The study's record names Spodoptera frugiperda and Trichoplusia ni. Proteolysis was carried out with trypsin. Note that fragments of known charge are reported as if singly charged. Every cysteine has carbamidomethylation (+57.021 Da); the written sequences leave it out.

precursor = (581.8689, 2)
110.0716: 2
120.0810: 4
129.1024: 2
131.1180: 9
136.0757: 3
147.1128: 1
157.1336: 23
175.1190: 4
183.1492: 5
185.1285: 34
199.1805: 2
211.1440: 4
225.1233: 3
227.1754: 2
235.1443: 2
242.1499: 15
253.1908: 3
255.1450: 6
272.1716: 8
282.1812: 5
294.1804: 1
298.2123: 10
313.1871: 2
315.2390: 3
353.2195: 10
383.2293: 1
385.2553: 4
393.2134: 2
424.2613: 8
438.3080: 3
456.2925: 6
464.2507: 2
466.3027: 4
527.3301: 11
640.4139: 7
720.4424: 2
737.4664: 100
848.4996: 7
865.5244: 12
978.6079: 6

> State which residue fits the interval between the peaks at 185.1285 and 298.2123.
With a residue mass of 113.0841, leucine or isoleucine (L/I) matches the gap of 113.0838.

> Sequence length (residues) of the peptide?
11 residues.

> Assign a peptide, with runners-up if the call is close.
ALLQPLAALPR (0.99)

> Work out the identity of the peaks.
[(175.1190, "y1"), (272.1716, "y2"), (385.2553, "y3"), (456.2925, "y4"), (527.3301, "y5"), (640.4139, "y6"), (737.4664, "y7"), (865.5244, "y8"), (978.6079, "y9"), (185.1285, "b2"), (298.2123, "b3"), (255.1450, "y2-17"), (720.4424, "y7-17"), (848.4996, "y8-17"), (157.1336, "a2"), (183.1492, "internal PL-28"), (199.1805, "internal LL-28"), (211.1440, "internal PL"), (227.1754, "internal LL"), (242.1499, "internal LQ"), (282.1812, "internal PLA"), (353.2195, "internal PLAA"), (466.3027, "internal PLAAL")]

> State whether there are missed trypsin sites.
The peptide contains none.

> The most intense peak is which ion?
m/z 737.4664 is assigned as y7, that is, the last 7 residues (PLAALPR), charge 1+.

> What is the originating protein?
Glycogen debranching enzyme (LOC118281552, A0A9R0F1D8, Spodoptera frugiperda), residues 1112 to 1122; it is shared, with other genes numbering 1.

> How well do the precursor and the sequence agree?
Since the calculated m/z is 581.8690, the error works out to -0.1 ppm.